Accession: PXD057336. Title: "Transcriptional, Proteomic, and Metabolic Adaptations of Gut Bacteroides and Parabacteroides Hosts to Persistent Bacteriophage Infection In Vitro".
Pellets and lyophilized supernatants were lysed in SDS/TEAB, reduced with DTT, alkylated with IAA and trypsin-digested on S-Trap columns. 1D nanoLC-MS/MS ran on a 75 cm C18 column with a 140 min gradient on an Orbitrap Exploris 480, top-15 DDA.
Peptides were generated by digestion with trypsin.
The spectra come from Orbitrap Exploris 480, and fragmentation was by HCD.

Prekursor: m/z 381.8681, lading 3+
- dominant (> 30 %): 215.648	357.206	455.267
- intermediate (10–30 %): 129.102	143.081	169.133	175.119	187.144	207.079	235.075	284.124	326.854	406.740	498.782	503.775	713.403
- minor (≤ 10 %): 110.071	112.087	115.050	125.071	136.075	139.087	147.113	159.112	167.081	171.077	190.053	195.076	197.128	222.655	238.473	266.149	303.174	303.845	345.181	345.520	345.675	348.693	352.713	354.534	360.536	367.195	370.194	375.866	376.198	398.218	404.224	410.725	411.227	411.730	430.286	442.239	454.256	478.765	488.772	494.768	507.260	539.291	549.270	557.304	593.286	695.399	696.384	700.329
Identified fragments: 175.119 y1, 430.286 y3, 215.648 y3²⁺, 713.403 y6, 357.206 y6²⁺, 406.740 y7²⁺, 455.267 y8²⁺, 303.845 y8³⁺, 498.782 y9²⁺, 235.075 b2, 695.399 y6-H2O, 696.384 y6-NH3, 348.693 y6-NH3²⁺, 171.077 b2-CH4SO, 367.195 b4-CH4SO, 207.079 a2, 360.536 precursor-CH4SO³⁺, 375.866 precursor-H2O³⁺, 169.133 internal PV-CO, 197.128 internal PV, 284.124 internal PAD, 442.239 internal ADVR, 539.291 internal PADVR, 112.087 imm. R-NH3
Sequences that fit:
#1 M(+15.99)SPVPADVRR | high
Modified residues: oxidation on M1; Calculated monoisotopic mass: 1142.5866 Da; Error: -3.6 ppm; Matched intensity: 66%; Bond coverage: 6 of 9; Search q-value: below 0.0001; Observed mass: 1142.582 Da